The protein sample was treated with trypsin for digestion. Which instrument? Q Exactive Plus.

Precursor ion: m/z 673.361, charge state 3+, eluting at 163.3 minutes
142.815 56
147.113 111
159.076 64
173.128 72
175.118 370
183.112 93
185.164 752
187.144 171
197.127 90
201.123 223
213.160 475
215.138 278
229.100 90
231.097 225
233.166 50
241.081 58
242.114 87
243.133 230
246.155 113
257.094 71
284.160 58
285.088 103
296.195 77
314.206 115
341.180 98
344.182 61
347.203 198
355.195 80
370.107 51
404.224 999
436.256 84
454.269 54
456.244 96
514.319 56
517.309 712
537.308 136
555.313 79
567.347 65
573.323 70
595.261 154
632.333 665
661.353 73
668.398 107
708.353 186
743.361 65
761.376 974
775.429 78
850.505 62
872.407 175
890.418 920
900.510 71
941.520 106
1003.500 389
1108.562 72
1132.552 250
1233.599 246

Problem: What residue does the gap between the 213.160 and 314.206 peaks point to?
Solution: A gap of 101.046 fits threonine (T), residue mass 101.048.

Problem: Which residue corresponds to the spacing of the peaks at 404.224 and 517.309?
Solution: The match is leucine or isoleucine (L/I): gap 113.085, residue mass 113.084.

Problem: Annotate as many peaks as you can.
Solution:
* 175.12 = y1 +R
* 246.16 = y2 +A
* 347.20 = y3 +T
* 404.22 = y4 +G
* 517.31 = y5 +L
* 632.33 = y6 +D
* 761.38 = y7 +E
* 890.42 = y8 +E
* 1003.50 = y9 +L
* 1132.55 = y10 +E
* 1233.60 = y11 +T
* 213.16 = b2 +LV
* 314.21 = b3 +T
* 514.32 = b5 +LS
* 743.36 = y7-H2O
* 872.41 = y8-H2O
* 708.35 = y13-H2O^2
* 296.20 = b3-H2O
* 567.35 = b6-H2O
* 668.40 = b7-H2O
* 185.16 = a2
* 159.08 = internal-SA
* 173.13 = internal-VT-CO
* 183.11 = internal-VT-H2O
* 187.14 = internal-TL-CO
* 197.13 = internal-TL-H2O
* 201.12 = internal-VT
* 215.14 = internal-TL
* 231.10 = internal-TE
* 243.13 = internal-EL
* 344.18 = internal-TEL

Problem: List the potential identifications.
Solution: LVTLSATVTELEEDLGTAR
Match probability: 99%

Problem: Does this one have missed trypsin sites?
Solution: It has none.

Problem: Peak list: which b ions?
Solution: b2, b3 and b5.